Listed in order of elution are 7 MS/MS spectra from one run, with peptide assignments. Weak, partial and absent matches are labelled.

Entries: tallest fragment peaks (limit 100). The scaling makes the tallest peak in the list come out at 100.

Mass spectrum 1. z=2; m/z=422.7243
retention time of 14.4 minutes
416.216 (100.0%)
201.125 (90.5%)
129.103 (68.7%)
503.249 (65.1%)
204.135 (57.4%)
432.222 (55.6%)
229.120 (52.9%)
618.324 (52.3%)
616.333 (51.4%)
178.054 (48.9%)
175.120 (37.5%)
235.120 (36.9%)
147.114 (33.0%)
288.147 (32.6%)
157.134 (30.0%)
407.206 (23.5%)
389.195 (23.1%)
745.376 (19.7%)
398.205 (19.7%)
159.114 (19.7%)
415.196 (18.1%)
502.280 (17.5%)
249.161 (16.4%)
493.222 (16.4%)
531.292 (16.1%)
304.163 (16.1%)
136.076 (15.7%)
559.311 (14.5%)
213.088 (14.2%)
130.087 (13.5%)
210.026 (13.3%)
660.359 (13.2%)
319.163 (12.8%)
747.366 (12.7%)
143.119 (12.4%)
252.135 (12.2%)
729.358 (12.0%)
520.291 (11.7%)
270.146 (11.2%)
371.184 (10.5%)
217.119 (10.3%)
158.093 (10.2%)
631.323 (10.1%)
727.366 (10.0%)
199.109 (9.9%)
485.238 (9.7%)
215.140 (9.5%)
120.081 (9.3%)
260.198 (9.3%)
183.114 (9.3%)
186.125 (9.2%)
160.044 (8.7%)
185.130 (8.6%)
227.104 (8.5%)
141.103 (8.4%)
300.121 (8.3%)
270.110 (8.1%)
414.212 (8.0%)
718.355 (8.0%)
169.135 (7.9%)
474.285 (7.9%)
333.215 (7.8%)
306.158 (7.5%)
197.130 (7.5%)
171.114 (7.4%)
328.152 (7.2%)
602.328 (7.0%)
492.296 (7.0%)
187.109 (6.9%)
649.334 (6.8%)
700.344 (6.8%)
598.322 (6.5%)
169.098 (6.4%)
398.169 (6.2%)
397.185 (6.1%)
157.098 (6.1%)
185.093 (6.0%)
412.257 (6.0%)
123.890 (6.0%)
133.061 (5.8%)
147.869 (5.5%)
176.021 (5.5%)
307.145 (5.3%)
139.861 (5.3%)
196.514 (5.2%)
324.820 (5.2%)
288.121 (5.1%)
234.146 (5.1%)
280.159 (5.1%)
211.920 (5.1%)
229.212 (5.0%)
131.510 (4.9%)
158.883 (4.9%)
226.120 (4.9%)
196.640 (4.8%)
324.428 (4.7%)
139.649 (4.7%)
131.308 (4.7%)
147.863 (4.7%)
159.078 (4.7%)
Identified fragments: 147.114 [y1], 204.135 [y2], 319.163 [y3], 416.216 [y4], 503.249 [y5], 616.333 [y6], 745.376 [y7], 229.120 [b2], 129.103 [y1-H2O], 130.087 [y1-NH3], 186.125 [y2-H2O], 187.109 [y2-NH3], 398.205 [y4-H2O], 485.238 [y5-H2O], 598.322 [y6-H2O], 727.366 [y7-H2O], 201.125 [a2], 414.212 [precursor-NH3++], 270.110 [internal-PDG], 300.121 [internal-SPD]
Putative IDs:
  VEISPDGK - near certain
Precursor error: +0.3 ppm; Intensity explained: 40%; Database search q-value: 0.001

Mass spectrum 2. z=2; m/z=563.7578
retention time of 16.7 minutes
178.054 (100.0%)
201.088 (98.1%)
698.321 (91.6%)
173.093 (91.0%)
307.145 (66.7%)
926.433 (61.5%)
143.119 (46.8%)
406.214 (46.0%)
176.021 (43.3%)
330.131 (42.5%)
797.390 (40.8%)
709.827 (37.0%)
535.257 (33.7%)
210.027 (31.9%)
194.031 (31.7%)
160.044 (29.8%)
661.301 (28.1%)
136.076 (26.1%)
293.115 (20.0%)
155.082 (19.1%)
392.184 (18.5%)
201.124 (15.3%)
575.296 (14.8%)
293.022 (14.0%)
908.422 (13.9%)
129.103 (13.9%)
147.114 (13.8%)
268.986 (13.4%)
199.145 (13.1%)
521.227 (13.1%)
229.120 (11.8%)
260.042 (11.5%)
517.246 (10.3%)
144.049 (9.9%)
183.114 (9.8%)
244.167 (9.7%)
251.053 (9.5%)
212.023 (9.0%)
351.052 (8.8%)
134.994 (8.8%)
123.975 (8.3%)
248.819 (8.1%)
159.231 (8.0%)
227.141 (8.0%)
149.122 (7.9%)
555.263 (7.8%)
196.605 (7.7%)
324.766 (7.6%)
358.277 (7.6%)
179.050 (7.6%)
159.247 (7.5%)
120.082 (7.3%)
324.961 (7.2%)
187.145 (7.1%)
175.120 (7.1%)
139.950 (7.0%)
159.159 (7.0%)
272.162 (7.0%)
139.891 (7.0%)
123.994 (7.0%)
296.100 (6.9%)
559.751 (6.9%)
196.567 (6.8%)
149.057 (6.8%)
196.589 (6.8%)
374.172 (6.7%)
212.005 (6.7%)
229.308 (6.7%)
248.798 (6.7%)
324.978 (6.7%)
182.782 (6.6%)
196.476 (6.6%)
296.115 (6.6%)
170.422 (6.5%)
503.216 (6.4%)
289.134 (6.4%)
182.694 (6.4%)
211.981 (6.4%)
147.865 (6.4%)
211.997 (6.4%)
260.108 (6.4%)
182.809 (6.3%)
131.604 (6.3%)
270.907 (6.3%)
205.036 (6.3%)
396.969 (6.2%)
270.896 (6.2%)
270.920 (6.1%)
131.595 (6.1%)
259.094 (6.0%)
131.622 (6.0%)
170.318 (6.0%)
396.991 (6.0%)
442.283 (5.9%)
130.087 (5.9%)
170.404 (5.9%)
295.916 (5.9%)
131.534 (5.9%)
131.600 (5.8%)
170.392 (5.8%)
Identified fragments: 147.114 [y1], 307.145 [y2], 406.214 [y3], 535.257 [y4], 698.321 [y5], 797.390 [y6], 926.433 [y7], 201.088 [b2], 330.131 [b3], 129.103 [y1-H2O], 130.087 [y1-NH3], 289.134 [y2-H2O], 517.246 [y4-H2O], 908.422 [y7-H2O], 173.093 [a2], 374.172 [internal-EVY-H2O], 392.184 [internal-EVY], 521.227 [internal-EEVY], 136.076 [Imm-Y]
Putative IDs:
  AEEVYEVC[Carbamidomethyl]K - near certain
Precursor error: -0.2 ppm; Intensity explained: 43%; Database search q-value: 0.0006; Protein: CO-methylating acetyl-CoA synthase (acsB, Q1PYY9); Position in protein: 100-108

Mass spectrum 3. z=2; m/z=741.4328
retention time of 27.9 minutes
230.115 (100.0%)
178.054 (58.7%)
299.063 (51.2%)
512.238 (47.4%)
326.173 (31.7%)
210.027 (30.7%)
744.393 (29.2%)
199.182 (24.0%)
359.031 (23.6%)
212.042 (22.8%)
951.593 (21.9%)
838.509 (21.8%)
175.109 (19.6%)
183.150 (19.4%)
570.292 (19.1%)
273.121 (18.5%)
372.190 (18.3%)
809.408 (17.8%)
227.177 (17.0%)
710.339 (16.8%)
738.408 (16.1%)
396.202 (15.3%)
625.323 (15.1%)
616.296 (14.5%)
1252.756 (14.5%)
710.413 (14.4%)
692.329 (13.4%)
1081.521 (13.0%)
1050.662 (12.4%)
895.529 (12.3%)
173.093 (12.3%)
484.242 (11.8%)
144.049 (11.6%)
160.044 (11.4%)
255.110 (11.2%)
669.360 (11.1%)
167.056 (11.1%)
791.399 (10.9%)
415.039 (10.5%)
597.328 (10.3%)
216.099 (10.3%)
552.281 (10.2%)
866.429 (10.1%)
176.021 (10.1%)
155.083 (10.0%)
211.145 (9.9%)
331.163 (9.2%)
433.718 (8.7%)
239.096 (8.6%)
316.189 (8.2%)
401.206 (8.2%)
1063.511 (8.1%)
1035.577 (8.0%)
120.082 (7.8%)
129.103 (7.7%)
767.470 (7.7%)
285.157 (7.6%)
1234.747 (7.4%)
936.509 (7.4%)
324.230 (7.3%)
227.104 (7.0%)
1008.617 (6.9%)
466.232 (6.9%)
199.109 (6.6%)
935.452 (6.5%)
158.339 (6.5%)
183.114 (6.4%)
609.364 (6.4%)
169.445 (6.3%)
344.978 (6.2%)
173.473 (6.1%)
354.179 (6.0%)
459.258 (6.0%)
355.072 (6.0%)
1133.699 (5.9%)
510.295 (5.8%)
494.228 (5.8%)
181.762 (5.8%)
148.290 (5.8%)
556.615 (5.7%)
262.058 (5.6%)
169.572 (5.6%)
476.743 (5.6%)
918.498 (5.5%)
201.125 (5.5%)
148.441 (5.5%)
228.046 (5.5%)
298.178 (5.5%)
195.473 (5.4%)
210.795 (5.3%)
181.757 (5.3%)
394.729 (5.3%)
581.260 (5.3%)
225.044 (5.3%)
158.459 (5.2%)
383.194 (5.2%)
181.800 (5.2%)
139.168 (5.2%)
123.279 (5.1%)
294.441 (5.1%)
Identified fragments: 230.115 [y3], 331.163 [y4], 767.470 [b7], 838.509 [b8], 951.593 [b9], 1050.662 [b10], 1252.756 [b12], 1133.699 [b11-H2O], 1234.747 [b12-H2O]
Putative IDs:
  KLLSPDIAIVTTPGG - very likely
Precursor error: +0.6 ppm; Intensity explained: 16%; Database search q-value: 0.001; Protein: LL-diaminopimelate aminotransferase (dapC, Q1Q3U7); Position in protein: 338-352

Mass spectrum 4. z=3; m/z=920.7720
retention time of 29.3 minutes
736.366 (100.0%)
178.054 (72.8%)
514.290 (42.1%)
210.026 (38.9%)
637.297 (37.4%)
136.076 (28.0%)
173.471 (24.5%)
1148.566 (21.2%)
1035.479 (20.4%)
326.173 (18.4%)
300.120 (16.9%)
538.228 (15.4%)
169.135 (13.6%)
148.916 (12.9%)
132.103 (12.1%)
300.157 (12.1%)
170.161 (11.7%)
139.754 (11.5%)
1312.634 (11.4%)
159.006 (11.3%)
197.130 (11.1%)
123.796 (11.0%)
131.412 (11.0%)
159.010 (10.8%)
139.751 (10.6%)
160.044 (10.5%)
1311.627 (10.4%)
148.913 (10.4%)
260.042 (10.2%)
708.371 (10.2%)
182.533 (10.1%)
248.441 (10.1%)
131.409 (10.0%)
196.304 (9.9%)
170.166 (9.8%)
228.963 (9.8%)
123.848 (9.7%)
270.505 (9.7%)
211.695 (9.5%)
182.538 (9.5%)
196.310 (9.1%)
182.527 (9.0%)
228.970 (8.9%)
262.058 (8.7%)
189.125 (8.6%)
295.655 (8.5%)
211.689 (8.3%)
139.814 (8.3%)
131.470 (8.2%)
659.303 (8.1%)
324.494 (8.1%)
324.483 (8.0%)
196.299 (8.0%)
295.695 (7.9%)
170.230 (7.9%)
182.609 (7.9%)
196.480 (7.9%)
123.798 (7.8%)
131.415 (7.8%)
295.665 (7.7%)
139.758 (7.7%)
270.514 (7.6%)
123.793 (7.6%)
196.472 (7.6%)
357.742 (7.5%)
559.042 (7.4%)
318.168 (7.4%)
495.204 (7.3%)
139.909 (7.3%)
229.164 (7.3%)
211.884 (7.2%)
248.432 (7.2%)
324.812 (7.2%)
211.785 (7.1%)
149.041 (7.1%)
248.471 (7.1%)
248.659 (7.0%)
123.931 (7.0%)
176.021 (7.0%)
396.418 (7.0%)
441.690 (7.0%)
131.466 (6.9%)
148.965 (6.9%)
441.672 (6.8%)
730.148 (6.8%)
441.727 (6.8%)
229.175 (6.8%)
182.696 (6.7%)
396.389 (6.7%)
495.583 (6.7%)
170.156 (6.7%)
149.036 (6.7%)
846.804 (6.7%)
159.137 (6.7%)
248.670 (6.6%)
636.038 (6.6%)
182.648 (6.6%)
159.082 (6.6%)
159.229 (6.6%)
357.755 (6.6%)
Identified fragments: 132.103 [y1], 189.125 [y2], 318.168 [y3], 514.290 [y5], 538.228 [b5], 637.297 [b6], 736.366 [b7], 1035.479 [b10], 1148.566 [b11], 1311.627 [b12], 300.157 [y3-H2O], 708.371 [a7], 300.120 [internal-PSD], 326.173 [internal-PVE], 136.076 [Imm-Y], 1312.634 [b12 iso1]
Putative IDs:
  HGEDVVVPSDIYYGGPSGTTSQPVEGL - very likely
Precursor error: +0.6 ppm; Intensity explained: 31%; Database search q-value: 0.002; Protein: Hydrazine synthase subunit alpha (kuste2861, Q1Q0T2); Position in protein: 637-663

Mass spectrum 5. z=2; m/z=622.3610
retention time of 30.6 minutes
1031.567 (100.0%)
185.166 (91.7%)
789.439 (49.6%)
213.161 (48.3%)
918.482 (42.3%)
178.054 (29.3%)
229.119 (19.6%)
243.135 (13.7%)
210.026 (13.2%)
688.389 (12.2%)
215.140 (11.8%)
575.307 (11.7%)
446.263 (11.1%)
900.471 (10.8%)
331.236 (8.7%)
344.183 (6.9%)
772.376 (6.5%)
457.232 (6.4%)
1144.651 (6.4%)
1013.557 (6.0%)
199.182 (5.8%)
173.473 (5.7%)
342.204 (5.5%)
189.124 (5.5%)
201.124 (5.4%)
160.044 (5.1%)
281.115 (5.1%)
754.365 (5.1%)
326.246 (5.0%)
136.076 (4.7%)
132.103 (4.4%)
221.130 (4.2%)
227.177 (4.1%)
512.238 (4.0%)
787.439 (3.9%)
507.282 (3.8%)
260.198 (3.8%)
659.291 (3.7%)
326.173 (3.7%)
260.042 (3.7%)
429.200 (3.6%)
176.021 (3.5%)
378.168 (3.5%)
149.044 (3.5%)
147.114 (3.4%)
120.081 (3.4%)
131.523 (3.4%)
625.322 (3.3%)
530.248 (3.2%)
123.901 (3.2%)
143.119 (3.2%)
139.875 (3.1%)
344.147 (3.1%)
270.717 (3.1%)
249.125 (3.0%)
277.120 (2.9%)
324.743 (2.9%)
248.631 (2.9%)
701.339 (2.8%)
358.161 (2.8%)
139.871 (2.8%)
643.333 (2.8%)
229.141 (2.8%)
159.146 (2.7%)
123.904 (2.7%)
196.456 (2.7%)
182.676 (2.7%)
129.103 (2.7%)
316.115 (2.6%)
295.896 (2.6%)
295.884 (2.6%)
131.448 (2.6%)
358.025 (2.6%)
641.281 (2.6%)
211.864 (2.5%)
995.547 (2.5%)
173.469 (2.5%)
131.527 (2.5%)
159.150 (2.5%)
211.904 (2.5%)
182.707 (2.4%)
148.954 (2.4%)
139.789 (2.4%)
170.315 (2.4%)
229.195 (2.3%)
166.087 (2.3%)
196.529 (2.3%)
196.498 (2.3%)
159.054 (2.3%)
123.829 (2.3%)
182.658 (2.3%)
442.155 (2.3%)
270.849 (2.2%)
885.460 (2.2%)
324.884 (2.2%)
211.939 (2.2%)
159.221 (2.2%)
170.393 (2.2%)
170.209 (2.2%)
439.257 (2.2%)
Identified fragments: 147.114 [y1], 260.198 [y2], 331.236 [y3], 446.263 [y4], 575.307 [y5], 688.389 [y6], 789.439 [y7], 918.482 [y8], 1031.567 [y9], 1144.651 [y10], 213.161 [b2], 326.246 [b3], 129.103 [y1-H2O], 900.471 [y8-H2O], 1013.557 [y9-H2O], 507.282 [y9-H2O++], 185.166 [a2], 199.182 [internal-IL-CO], 215.140 [internal-TL], 227.177 [internal-IL], 243.135 [internal-LE], 316.115 [internal-EDA], 326.173 [internal-LET-H2O], 344.183 [internal-LET], 358.161 [internal-LED], 429.200 [internal-LEDA]
Putative IDs:
  VILETLEDALK - near certain
Precursor error: +0.3 ppm; Intensity explained: 62%; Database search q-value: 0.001; Protein: 3-oxoacyl-(Acyl-carrier-protein) synthase, KASII (KsCSTR_20960, A0A6G7GPN6); Position in protein: 238-248

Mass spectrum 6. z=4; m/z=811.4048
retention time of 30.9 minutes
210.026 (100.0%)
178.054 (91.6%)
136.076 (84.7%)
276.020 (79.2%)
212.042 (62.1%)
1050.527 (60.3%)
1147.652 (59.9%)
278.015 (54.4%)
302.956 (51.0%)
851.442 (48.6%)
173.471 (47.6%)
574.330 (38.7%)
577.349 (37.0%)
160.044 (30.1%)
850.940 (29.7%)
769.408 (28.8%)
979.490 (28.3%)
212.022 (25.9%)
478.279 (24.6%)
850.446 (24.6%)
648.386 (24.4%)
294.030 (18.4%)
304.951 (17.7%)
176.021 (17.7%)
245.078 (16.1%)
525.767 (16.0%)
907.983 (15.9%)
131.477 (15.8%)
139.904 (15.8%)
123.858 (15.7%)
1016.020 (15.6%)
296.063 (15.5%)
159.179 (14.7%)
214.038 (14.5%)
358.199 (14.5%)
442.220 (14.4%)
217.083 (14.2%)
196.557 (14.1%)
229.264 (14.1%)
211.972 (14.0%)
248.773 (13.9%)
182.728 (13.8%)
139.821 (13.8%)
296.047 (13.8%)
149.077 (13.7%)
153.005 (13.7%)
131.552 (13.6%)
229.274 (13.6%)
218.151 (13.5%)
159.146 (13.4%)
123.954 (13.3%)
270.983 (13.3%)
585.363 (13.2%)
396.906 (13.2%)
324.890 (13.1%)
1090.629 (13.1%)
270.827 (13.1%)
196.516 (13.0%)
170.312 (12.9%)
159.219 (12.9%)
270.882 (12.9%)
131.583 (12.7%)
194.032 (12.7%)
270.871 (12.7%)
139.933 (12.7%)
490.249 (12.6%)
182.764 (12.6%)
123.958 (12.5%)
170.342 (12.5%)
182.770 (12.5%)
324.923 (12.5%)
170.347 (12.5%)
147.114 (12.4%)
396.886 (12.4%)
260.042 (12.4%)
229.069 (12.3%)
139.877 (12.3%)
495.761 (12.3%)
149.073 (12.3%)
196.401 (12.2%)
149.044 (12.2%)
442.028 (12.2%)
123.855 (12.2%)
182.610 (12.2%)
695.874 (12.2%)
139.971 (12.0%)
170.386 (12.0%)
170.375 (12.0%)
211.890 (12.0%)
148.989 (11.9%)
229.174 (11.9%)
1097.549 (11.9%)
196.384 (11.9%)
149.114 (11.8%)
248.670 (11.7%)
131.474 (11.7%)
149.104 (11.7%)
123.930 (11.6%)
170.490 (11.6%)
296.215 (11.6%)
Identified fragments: 147.114 [y1], 218.151 [y2], 1147.652 [y10], 574.330 [y10++], 695.874 [y12++], 769.408 [y13++], 850.940 [y14++], 478.279 [b4], 577.349 [b5], 648.386 [b6], 850.446 [b8], 979.490 [b9], 490.249 [b9++], 1050.527 [b10], 525.767 [b10++], 136.076 [Imm-Y], 851.442 [y14++ iso1]
Putative IDs:
  HNIIVASDEAYSEIYFNEPPH[Carbamidomethyl]SILEVAK - long shot

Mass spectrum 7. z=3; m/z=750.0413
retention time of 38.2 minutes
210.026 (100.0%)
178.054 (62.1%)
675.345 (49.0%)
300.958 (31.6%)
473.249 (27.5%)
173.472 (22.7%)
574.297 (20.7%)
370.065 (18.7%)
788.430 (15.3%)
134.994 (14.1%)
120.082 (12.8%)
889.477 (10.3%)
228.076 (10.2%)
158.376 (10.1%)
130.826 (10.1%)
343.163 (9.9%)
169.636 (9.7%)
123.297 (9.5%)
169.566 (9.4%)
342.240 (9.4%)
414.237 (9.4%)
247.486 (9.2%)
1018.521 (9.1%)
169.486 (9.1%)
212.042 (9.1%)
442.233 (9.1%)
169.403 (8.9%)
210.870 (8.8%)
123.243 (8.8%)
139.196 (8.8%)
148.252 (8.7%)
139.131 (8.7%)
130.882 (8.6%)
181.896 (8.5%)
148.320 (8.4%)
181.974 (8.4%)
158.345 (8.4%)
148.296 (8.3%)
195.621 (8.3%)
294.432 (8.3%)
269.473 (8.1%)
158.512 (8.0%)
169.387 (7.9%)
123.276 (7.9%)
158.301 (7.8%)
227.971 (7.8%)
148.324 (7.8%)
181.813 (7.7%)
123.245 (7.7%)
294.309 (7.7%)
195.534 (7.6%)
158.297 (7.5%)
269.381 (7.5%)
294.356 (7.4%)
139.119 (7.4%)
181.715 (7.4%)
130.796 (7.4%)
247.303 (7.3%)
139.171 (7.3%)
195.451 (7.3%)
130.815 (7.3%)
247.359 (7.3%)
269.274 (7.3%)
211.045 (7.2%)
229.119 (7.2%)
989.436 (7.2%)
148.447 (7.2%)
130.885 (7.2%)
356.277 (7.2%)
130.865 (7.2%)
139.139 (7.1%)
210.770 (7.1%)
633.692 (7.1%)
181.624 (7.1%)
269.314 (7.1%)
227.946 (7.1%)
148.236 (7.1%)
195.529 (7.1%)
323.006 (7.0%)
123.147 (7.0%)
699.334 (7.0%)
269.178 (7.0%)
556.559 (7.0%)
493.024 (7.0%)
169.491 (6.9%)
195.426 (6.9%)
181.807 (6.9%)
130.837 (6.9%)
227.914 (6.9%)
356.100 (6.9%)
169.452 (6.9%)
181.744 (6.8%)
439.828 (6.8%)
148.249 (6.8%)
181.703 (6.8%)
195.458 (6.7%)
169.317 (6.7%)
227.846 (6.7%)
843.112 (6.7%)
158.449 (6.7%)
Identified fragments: 473.249 [y4], 574.297 [y5], 675.345 [y6], 788.430 [y7], 889.477 [y8], 1018.521 [y9], 229.119 [b2], 343.163 [b3], 442.233 [b4], 699.334 [b7], 414.237 [a4], 120.082 [Imm-F]
Putative IDs:
  IDNVADAIAAFEETLTTPNSR - near certain
Precursor error: +0.1 ppm; Intensity explained: 17%; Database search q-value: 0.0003; Protein: Cytochrome c551 peroxidase (ccpA, Q1Q0Y1); Position in protein: 186-206

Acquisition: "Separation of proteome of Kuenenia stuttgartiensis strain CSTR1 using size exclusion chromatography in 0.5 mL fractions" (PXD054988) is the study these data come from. The sample was obtained from Candidatus Kuenenia stuttgartensis. Cell extract of the anammox bacterium Kuenenia stuttgartiensis strain CSTR1 was separated by size exclusion chromatography into 0.5 mL fractions. Each fraction and the crude extract were analysed by shotgun proteomics to map protein elution profiles. Experimental condition: run type: fraction series; strain: CSTR1; material: cell extract; extract: size exclusion fraction F17 (0.5 mL); fraction: F17. Proteins were cut into peptides with trypsin. Tandem mass spectra were obtained on Orbitrap Fusion by means of HCD fragmentation.